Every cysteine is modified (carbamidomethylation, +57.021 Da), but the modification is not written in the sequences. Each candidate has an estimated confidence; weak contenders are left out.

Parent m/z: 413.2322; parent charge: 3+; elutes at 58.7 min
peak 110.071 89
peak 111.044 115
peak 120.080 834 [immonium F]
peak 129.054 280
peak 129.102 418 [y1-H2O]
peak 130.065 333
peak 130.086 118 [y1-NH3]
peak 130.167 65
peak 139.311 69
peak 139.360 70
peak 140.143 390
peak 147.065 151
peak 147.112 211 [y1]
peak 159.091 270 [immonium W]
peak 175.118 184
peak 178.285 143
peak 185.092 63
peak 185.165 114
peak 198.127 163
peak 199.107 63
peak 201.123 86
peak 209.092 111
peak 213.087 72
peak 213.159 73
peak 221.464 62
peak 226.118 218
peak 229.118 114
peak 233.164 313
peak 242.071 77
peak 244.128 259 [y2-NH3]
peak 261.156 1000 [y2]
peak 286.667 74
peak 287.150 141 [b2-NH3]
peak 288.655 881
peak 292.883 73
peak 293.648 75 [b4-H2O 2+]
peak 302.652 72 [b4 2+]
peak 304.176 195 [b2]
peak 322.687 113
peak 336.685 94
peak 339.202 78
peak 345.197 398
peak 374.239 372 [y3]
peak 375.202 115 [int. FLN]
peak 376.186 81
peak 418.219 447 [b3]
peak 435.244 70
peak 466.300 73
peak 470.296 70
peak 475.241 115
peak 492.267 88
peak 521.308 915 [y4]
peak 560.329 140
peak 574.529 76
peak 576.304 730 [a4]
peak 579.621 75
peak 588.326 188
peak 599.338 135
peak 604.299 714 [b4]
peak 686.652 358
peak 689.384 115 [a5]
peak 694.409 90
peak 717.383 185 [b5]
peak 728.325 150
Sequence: FRNWLFLNK
Confidence: 99%
Calculated monoisotopic mass: 1236.6768 Da
Precursor mass error: -1.6 ppm
Matched intensity: 51%
Backbone bonds with an ion: 7 of 8
Protein: Ubiquitin carboxyl-terminal hydrolase 32 (USP32, Q8NFA0)
Organism: Homo sapiens

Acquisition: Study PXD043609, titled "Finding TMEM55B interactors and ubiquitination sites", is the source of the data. The sample was prepared from Homo sapiens. Recorded for this sample: strain: U2OS; material: cells; genotype: overexpression of TMEM55B-GFP; extract: GFP immunoprecipitation, gel bands. Protein cleavage by trypsin. Spectra were acquired by HCD fragmentation; the instrument was Orbitrap Fusion Lumos.